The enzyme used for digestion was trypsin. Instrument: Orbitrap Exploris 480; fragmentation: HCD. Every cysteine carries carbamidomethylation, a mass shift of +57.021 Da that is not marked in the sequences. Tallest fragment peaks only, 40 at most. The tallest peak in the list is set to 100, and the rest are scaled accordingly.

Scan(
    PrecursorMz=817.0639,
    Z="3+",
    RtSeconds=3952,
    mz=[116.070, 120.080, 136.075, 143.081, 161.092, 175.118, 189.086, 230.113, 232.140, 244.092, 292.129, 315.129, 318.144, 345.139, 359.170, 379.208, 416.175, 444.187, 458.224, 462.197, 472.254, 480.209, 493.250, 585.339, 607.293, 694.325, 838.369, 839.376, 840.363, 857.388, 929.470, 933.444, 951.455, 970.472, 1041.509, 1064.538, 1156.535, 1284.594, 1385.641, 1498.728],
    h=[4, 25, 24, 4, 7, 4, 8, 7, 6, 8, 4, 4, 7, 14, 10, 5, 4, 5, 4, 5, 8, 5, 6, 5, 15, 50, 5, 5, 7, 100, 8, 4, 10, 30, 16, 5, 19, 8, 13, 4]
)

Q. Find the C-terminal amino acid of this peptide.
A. Arginine (R)

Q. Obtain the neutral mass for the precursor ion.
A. Computed: 2448.170 Da. Method: (m/z − 1.00728) × 3.

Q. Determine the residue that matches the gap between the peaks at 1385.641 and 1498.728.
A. Gap of 113.087 observed, consistent with residue mass 113.084 for leucine or isoleucine (L/I).

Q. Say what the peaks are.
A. y1 +R = 175.118, y2 +G = 232.140, y3 +F = 379.208, y4 +N = 493.250, y5 +N = 607.293, y6 +S = 694.325, y7 +Y = 857.388, y8 +I = 970.472, y9 +A = 1041.509, y10 +D = 1156.535, y11 +Q = 1284.594, y12 +T = 1385.641, y13 +L = 1498.728, b2 +ST = 189.086, b5 +FGS = 480.209, b8 +PFN = 838.369, b9 +L = 951.455, b10 +L = 1064.538, y7-H2O = 839.376, y7-NH3 = 840.363, b3-H2O = 318.144, b5-H2O = 462.197, b9-H2O = 933.444, a2 = 161.092, TQ internal = 230.113, QD internal = 244.092, FGS internal = 292.129, QDA internal = 315.129, TQD internal = 345.139, PFN internal = 359.170, TQDA internal = 416.175, LTQD internal = 458.224, PFNL internal = 472.254, PFNLL internal = 585.339, immonium F = 120.080, immonium Y = 136.075

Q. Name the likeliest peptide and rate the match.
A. STFGSPFNLLTQDAIYSNNFGR
Probability: 99%
Also possible: none in contention

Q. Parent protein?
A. Cupin type-1 domain-containing protein (HID58_002836, A0ABQ8ENE9, Brassica napus), residues 270 to 291.

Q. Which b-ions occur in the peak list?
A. b2, b5, b8, b9 and b10.

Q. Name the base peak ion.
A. Ion: y7. m/z: 857.388. Corresponds to the last 7 residues (YSNNFGR), charge 1+.